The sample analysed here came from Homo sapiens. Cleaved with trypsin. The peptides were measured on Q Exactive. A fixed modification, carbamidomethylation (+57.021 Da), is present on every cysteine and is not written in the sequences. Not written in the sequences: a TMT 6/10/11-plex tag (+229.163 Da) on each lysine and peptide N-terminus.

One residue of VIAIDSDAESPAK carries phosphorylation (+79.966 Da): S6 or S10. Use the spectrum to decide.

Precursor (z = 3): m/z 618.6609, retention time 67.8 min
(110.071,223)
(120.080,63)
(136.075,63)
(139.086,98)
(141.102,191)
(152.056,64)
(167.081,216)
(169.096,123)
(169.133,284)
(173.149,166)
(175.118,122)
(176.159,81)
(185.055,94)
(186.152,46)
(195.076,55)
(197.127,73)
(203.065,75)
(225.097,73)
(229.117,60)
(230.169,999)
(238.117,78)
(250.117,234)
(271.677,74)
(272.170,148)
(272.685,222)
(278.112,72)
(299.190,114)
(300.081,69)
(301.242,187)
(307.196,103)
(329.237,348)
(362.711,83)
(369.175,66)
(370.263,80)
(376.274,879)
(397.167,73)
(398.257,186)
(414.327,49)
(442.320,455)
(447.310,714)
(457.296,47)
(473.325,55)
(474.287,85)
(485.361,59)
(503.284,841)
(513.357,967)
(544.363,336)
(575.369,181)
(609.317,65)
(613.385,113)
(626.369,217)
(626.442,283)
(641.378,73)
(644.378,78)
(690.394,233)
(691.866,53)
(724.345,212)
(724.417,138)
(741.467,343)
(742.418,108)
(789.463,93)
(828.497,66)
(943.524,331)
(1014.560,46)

Answer: S10 (VIAIDSDAES(ph)PAK). Agreement with b6 at 828.497, b7 at 943.524 and b8 at 1014.560 is found for S10 but not for S6.

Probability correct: 99%
Peak annotations:
ion	m/z
int. PA-CO	141.102
int. PA	169.096
int. DS-H2O	185.055
int. DS	203.065
int. ID	229.117
tag ion	230.169
y3++	272.685
a1	301.242
y4-H3PO4++	307.196
b1	329.237
y1	376.274
a2	414.327
b2	442.320
y2	447.310
a3	485.361
b3	513.357
y3	544.363
y4-H3PO4	613.385
b4	626.442
b5	741.467
b6	828.497
b7	943.524
b8	1014.560